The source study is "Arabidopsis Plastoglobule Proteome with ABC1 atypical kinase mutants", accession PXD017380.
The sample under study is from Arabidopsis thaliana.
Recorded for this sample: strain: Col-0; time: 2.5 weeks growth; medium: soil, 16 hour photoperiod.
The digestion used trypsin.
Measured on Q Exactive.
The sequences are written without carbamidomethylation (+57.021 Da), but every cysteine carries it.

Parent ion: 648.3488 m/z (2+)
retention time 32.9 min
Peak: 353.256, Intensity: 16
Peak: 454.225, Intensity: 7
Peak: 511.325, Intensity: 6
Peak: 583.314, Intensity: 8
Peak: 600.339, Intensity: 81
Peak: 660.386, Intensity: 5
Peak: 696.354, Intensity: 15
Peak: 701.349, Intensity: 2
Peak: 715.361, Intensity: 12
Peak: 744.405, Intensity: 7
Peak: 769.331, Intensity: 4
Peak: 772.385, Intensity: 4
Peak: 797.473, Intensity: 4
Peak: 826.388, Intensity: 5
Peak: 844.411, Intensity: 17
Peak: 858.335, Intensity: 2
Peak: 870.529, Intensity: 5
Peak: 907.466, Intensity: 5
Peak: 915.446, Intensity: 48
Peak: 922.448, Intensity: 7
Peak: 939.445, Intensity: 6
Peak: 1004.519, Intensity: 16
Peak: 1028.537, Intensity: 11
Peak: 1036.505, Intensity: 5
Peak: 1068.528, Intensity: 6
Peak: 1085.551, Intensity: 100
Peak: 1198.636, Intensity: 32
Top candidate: PLGLAEDPENLK
ID confidence: 0.99
Mods: none | Elemental formula: C57H94N14O20 | Precursor error: +4.8 ppm | Matched intensity: 80% | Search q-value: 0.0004 | Taxon: Arabidopsis thaliana | Neutral mass: 1294.683 Da | Cleavage: one end was not made by the enzyme | Stretches of unproven order: P8-E9, L11-K12
Assignments:
- y5, 600.339
- y6, 715.361
- y7, 844.411
- y8, 915.446
- y9, 1028.537
- y10, 1085.551
- y11, 1198.636
- b7, 696.354
- b9, 922.448
- b10, 1036.505
- y5-17, 583.314
- y7-18, 826.388
- y10-17, 1068.528